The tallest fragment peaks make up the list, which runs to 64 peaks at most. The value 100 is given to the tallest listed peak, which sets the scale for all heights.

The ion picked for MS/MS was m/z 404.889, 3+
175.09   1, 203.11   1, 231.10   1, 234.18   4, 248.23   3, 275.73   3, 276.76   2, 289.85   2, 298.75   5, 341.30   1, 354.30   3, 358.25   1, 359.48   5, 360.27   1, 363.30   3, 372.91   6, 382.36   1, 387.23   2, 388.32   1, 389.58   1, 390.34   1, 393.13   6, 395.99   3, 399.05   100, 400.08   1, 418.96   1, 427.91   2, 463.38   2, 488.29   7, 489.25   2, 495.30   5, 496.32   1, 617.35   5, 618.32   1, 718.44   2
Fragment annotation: y(4) at 488.29; y(5) +E at 617.35; y(6) +T at 718.44; b(2) +[+229.1629]-QH at 495.30; b(2)(2+) at 248.23; b(3)(2+) +T at 298.75; b(4)(2+) +E at 363.30; b(6)(2+) +EA at 463.38; b(4)-H2O(2+) at 354.30; parent-H2O(3+) at 399.05; y(4) isotope at 489.25; b(2) isotope at 496.32; y(5) isotope at 618.32
Rank 1: [+229.1629]-QHTEEAIR
Confidence: 0.99
Modified residues: a TMT 6/10/11-plex tag on the N-terminus; Monoisotopic mass: 1211.6461 Da; Share of listed intensity explained: 74%; Backbone bonds with an ion: 4 of 7; Protein: Myosin light chain kinase, smooth muscle (MYLK, Q15746); Residues: 881-888; Order taken from the database: Q1-H2, E5-A6, I7-R8

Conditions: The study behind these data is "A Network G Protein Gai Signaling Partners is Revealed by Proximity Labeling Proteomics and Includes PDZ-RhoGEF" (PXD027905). Species sampled: Homo sapiens. The sample was digested using trypsin. Instrument: Orbitrap Fusion; fragmentation: CID. MS2 resolution: low (0.5 m/z tolerance).